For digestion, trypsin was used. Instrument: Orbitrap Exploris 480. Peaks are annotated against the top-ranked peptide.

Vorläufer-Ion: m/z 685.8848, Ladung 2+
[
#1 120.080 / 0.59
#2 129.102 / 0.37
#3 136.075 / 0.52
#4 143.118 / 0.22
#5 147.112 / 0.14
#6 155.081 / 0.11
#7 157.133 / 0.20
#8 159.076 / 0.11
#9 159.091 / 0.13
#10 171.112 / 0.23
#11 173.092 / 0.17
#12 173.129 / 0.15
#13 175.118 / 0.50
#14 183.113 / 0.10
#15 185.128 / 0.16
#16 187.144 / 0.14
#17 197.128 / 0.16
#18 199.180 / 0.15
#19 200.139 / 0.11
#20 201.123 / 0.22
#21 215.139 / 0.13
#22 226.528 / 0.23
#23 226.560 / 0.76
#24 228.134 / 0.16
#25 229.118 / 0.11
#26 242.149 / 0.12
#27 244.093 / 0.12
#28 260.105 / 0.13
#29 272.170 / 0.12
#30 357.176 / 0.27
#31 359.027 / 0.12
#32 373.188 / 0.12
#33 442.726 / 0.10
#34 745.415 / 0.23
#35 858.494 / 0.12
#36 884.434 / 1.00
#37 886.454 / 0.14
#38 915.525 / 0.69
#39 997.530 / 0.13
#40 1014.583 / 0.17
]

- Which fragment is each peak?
  175.12 is y1 +R | 745.42 is y7 | 858.49 is y8 +L | 915.53 is y9 +G | 1014.58 is y10 +V | 229.12 is b2 +LD | 357.18 is b3 +Q | 201.12 is a2

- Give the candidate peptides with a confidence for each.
  LDQVGLEVLGTAR
Chance of being right: 99%

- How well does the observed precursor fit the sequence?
  Error -1.1 ppm vs. calculated m/z 685.8855.

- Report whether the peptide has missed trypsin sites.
  Count: 0.

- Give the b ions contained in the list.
  b2 and b3.